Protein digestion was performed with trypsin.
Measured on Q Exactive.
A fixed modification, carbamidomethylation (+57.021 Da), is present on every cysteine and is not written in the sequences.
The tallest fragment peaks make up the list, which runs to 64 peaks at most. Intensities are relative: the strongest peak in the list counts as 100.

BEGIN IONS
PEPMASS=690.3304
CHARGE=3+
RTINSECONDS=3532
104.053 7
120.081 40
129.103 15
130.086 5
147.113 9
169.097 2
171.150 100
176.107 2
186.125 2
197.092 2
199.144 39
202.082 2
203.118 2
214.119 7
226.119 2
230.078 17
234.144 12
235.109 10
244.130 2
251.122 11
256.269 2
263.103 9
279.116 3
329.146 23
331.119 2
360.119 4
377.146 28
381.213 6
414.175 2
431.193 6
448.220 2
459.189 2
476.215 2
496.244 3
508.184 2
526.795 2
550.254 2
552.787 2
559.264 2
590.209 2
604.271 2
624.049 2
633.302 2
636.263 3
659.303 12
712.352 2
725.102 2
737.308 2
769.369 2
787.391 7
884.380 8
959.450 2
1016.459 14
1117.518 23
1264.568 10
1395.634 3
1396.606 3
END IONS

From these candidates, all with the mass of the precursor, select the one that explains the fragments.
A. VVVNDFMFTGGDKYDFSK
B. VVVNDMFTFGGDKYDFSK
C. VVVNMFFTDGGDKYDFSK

Candidate A, VVVNDFMFTGGDKYDFSK. Matched ions (b and y): 13 for A, 10 for B and 9 for C.

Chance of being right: 99%
Fragment annotation: y1 (147.113), y2 (234.144), y3 (381.213), y4 (496.244), y5 (659.303), y6 (787.391), y8 (959.450), y9 (1016.459), y10 (1117.518), y10++ (559.264), y11 (1264.568), y12 (1395.634), b2 (199.144), y1-H2O (129.103), y1-NH3 (130.086), y10-H2O++ (550.254), a2 (171.150), internal-VN-CO (186.125), internal-ND-CO (202.082), internal-VN (214.119), internal-ND (230.078), internal-FS (235.109), internal-DK (244.130), internal-FM-CO (251.122), internal-DF (263.103), internal-FM (279.116), internal-VND (329.146), internal-NDF (377.146), internal-VNDF (476.215), internal-NDFM (508.184), Imm-M (104.053), Imm-F (120.081)